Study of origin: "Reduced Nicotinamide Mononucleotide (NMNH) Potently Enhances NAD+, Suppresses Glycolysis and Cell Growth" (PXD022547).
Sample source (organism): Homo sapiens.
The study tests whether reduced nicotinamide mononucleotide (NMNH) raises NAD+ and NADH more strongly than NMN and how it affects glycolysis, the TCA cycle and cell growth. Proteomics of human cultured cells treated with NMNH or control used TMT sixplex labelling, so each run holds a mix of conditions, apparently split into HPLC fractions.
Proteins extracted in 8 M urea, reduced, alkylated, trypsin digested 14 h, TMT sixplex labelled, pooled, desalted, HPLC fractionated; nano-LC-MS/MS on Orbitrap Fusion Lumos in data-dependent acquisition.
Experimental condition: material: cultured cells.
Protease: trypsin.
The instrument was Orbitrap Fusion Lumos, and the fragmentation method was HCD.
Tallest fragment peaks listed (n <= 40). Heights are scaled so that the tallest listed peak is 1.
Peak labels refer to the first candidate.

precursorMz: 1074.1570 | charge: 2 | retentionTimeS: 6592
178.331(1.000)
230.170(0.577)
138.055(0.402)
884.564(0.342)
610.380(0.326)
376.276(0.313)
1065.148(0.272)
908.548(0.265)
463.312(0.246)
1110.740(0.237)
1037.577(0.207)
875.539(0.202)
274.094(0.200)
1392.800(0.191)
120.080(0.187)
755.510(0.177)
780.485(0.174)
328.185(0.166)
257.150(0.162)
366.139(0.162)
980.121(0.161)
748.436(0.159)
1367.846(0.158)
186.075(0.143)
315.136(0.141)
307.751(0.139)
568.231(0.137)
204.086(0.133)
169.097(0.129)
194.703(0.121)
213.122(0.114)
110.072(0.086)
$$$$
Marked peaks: 376.276 is y1, 463.312 is y2, 610.380 is y3, 780.485 is y5, 908.548 is y6, 1037.577 is y7, 1392.800 is y10, 755.510 is b4, 884.564 is b5, 1110.740 is b7, 1367.846 is b9, 1065.148 is prec-H2O++, 120.080 is immonium F, 230.170 is cleaved tag
Call: [+229.1629]-VLLK[+72.0211]EILEQGLFSK[+229.1629]
Reliability: 0.70
Alternatives: none of these, probability 0.30